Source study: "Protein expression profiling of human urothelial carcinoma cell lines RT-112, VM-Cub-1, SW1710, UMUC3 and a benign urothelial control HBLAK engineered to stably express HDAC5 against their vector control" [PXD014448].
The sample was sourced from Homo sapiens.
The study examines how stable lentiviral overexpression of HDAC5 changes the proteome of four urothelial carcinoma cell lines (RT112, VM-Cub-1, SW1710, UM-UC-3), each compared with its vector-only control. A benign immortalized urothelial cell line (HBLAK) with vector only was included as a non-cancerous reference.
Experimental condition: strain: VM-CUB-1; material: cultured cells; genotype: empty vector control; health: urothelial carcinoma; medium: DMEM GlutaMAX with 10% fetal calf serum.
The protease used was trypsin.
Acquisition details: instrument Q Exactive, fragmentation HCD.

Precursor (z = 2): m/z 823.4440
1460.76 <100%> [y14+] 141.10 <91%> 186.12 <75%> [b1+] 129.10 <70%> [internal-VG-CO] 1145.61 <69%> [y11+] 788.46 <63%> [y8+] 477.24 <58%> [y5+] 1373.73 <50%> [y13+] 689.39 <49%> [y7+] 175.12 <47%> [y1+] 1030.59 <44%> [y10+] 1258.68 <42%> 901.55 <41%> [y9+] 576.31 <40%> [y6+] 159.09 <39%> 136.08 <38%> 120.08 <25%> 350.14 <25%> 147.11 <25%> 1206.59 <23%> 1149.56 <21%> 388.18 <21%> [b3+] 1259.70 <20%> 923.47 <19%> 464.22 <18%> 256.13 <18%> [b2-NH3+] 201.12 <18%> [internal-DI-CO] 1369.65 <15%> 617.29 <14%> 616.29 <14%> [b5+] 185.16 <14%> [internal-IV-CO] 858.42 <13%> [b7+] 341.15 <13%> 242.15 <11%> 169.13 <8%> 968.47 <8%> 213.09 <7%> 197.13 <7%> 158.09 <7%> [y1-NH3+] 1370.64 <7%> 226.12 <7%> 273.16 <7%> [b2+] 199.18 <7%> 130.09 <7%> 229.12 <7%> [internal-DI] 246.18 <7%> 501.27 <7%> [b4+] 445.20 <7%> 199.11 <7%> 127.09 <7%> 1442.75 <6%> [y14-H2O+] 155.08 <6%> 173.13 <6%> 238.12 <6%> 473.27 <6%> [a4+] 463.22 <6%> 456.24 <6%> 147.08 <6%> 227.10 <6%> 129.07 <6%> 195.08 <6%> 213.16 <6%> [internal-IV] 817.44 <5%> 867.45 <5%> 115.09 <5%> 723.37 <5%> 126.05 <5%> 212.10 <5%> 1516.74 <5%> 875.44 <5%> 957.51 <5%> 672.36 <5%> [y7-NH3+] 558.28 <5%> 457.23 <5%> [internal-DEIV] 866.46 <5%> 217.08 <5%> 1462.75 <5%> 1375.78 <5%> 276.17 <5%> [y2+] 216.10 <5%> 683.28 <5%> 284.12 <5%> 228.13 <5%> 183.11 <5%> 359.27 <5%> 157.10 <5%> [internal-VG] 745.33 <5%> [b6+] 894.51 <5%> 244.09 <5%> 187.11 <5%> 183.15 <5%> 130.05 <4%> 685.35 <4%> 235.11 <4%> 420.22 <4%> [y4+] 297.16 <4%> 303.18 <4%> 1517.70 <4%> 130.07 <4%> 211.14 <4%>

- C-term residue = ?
  R (arginine).

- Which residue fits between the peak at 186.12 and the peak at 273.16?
  The observed gap, 87.04, agrees with the residue mass of serine (S), 87.03.

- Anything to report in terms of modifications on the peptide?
  Yes. To report: carbamidomethylation on the N-terminus.

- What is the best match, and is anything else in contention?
  [+57.0215]-KSDIDEIVLVGGSTR
Reliability: probable, 85%
Not ruled out: other, unlikely, 15%